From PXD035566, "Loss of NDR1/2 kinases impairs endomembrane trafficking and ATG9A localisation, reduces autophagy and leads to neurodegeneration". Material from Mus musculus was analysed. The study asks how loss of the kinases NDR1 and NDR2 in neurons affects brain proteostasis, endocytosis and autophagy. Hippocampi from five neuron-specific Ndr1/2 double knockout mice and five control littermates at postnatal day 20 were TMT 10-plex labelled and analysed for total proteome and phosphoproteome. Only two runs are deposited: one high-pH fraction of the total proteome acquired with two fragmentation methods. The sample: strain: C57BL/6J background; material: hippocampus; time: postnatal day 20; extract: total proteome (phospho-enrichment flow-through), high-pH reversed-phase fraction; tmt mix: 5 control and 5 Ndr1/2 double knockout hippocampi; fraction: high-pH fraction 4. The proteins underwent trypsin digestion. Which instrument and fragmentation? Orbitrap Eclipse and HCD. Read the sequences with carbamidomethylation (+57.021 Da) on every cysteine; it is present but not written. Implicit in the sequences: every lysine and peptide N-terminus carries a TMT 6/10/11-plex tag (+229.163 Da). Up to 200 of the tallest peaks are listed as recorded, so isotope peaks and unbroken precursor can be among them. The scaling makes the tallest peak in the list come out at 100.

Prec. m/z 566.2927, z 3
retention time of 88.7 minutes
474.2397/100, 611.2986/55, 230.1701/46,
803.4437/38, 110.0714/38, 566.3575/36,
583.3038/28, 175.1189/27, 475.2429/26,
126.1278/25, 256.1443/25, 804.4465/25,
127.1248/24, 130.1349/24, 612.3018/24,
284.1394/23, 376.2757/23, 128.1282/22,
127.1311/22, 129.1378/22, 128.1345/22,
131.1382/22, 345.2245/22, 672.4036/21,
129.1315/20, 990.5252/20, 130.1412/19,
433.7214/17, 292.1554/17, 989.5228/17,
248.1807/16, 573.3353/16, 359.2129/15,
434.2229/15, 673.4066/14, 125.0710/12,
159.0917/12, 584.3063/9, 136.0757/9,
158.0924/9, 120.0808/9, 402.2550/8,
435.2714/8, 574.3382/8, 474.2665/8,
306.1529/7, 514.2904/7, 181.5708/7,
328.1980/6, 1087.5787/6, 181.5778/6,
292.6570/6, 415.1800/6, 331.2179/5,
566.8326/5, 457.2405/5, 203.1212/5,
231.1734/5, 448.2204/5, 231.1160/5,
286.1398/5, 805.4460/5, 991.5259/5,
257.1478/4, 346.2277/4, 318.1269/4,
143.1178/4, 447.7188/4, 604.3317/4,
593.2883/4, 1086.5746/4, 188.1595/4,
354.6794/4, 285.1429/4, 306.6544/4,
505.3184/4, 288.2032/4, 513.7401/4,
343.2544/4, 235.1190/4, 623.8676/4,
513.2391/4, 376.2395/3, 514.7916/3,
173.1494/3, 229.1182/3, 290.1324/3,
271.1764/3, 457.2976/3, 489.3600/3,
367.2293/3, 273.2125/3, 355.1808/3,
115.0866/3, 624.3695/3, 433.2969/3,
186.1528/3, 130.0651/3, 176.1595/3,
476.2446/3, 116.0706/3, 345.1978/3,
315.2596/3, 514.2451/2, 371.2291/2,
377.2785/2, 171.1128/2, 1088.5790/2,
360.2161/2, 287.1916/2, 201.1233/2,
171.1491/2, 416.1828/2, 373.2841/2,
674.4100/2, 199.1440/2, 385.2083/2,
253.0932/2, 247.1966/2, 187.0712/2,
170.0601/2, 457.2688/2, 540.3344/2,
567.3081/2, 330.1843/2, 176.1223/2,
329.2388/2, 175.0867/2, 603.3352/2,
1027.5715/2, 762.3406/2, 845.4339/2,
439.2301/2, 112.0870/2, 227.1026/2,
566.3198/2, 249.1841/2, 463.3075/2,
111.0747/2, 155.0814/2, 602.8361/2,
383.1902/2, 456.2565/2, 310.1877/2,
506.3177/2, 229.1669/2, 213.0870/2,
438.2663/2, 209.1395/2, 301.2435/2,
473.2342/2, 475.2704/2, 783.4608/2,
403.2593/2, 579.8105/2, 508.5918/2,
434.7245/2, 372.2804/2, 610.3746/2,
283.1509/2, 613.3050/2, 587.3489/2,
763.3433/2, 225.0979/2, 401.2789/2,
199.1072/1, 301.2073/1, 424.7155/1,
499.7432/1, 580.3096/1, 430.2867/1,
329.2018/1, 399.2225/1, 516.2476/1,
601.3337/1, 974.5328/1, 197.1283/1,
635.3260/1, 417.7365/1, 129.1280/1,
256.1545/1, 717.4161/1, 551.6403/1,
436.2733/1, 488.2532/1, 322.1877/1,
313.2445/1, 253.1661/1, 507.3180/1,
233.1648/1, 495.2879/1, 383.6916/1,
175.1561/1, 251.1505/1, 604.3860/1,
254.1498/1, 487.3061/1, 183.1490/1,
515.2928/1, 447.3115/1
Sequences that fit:
- EDHPWMVVEGIR [0.99]
PTMs: only the fixed ones | Formula: C73[13C]4H118N19[15N]O21S | Calculated mass: 1695.8606 Da | Error: -2.5 ppm | Explained intensity: 72% | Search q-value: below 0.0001 | Source protein: Fibronectin type III and SPRY domain-containing protein 1 (Fsd1, Q7TPM6) | Location: 215-226 | Taxon: Mus musculus | Order taken from the database: none
Identified fragments: b2 (474.24), b3 (611.30), tag ion (230.17), y7 (803.44), imm(H) (110.07), a3 (583.30), y1 (175.12), b2 13C (475.24), reporter (126.13), internal-PW-CO (256.14), y7 13C (804.45), reporter (127.12), reporter (130.13), b3 13C (612.30), internal-PW (284.14), reporter (128.13), reporter (127.13), reporter (129.14), reporter (128.13), reporter (131.14), y3 (345.22), y6 (672.40), reporter (129.13), y8 13C (990.53), reporter (130.14), y8 (989.52), y5 (573.34), b1 (359.21), y6 13C (673.41), imm(W) (159.09), a3 13C (584.31), y1-NH3 (158.09), y5 13C (574.34), y4 (474.27), b3++ (306.15), y3-NH3 (328.20), internal-PWM (415.18), a1 (331.22), y4-NH3 (457.24), internal-MV-CO (203.12), tag ion 13C (231.17), internal-MV (231.12), internal-VEG (286.14), y7 13C2 (805.45), y8 13C2 (991.53), internal-PW-CO 13C (257.15), y3 13C (346.23), internal-WM (318.13), internal-GI-CO (143.12), b5++ (447.72), b3-H2O (593.29), y9 (1086.57), b4++ (354.68), internal-PW 13C (285.14), b3++ 13C (306.65), y2 (288.20), b6++ 13C (513.74), internal-HP (235.12), b6++ (513.24), internal-VE (229.12), internal-WM-CO (290.13), y2-NH3 (271.18), b4++ 13C (355.18), b2 13C2 (476.24), internal-PWMV (514.25), internal-GI (171.11), b1 13C (360.22), internal-VE-CO (201.12), internal-VV-CO (171.15), internal-PWM 13C (416.18), y6 13C2 (674.41), internal-VV (199.14), internal-VVEG (385.21), internal-DH (253.09), internal-EG (187.07), internal-MVV (330.18), y1 13C (176.12), imm(R-NH3) (112.09), imm(H) 13C (111.07), y4-H2O (456.26), y4 13C (475.27), b3 13C2 (613.31), internal-DH-CO (225.10), y3-NH3 13C (329.20), internal-VEGI (399.22), reporter (129.13)